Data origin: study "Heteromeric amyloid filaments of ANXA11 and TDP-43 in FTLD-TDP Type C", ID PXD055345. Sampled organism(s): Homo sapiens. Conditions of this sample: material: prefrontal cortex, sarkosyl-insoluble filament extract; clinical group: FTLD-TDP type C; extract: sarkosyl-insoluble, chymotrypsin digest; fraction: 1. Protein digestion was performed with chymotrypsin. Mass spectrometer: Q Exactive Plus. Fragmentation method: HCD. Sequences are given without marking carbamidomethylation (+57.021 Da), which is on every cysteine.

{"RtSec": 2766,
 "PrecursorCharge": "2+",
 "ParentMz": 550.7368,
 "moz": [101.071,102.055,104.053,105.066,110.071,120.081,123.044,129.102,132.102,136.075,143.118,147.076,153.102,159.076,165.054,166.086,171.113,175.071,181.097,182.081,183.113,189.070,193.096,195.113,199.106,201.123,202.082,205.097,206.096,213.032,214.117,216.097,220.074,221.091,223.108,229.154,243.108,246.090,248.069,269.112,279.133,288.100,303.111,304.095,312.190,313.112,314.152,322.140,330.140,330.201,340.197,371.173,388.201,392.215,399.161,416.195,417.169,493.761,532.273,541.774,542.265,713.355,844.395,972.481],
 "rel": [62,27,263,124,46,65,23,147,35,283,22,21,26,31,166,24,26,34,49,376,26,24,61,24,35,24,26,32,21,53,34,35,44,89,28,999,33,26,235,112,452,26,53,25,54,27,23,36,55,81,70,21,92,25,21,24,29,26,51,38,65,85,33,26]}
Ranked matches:
* GGMGLSNQSSY (85%)
* anything else (15%)
Modified residues: none
Elemental formula: C44H69N13O18S
Precursor error: -1.2 ppm
Share of listed intensity explained: 26%
Bond coverage: 5 of 10
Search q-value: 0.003
Termini: one end was not made by the enzyme
Order not shown by the fragments: G1-M3, S6-S9
Annotation: immonium Q 101.071 | immonium M 104.053 | immonium Y 136.075 | y1 182.081 | b3 246.090 | y2 269.112 | b4 303.111 | int SNQ 330.140 | a5 388.201 | b5 416.195 | int SNQS 417.169